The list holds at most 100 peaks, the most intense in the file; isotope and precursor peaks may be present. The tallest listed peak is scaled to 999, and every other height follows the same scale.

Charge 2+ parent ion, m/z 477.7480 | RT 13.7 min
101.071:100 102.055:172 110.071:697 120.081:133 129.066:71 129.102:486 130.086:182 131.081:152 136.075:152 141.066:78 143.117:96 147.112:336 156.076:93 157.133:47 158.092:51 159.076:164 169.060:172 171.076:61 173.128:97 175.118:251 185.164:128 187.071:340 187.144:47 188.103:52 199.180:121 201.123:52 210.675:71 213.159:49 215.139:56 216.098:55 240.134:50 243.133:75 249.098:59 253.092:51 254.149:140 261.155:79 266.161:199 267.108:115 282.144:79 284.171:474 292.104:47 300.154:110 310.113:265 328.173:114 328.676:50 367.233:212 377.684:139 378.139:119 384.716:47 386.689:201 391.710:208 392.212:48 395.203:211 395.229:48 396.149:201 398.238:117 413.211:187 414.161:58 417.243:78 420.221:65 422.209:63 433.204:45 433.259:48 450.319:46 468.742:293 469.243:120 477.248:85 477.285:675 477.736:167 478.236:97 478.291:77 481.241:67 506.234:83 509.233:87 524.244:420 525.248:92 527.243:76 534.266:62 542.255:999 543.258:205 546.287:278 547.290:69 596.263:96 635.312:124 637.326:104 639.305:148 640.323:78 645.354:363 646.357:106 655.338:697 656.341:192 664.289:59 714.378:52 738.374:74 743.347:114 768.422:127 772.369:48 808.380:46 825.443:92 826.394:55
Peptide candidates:
* EGLIEEHK 0.99
Formula: C41H67N11O15
Theoretical neutral mass: 953.4818 Da
Error: -0.4 ppm
Matched intensity: 54%
Cleavages seen: 7 of 7
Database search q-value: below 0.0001
Observed mass: 953.481 Da
Residues the ladder does not order: none
Peak annotations: a1 (102.055) | imm H (110.071) | y1-H2O (129.102) | y1-NH3 (130.086) | y1 (147.112) | a2 (159.076) | b2-H2O (169.060) | b2 (187.071) | int. IE-CO (215.139) | int. IE (243.133) | int. EH-H2O (249.098) | y2-H2O (266.161) | int. EH (267.108) | b3-H2O (282.144) | y2 (284.171) | b3 (300.154) | y5++ (328.173) | y5++ 13C (328.676) | int. EEH-H2O (378.139) | y6++ (384.716) | y3-H2O (395.203) | b4-H2O (395.229) | int. EEH (396.149) | y3 (413.211) | parent-H2O++ (468.742) | parent-H2O++ 13C (469.243) | int. IEEH (509.233) | y4-H2O (524.244) | y4-H2O 13C (525.248) | y4 (542.255) | y4 13C (543.258) | y5-H2O (637.326) | y5 (655.338) | y5 13C (656.341) | y6 (768.422) | b7 (808.380) | y7 (825.443)
Likely co-fragmented peptide: DGHVELER (2+), giving y1 (175.118) | b3 (310.113) | y3 (417.243) | y4 (546.287) | y5 (645.354)

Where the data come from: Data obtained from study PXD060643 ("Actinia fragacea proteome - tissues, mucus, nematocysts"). The sample analysed here came from Actinia fragacea. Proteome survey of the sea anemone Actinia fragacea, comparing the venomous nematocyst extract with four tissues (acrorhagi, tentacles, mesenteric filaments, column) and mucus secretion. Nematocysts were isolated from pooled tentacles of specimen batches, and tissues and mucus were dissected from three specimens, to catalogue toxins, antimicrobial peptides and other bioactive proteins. Sample conditions: material: nematocysts; extract: SDT buffer protein extract, trypsin digest. Digestion: trypsin. What were the spectra measured on? Q Exactive HF.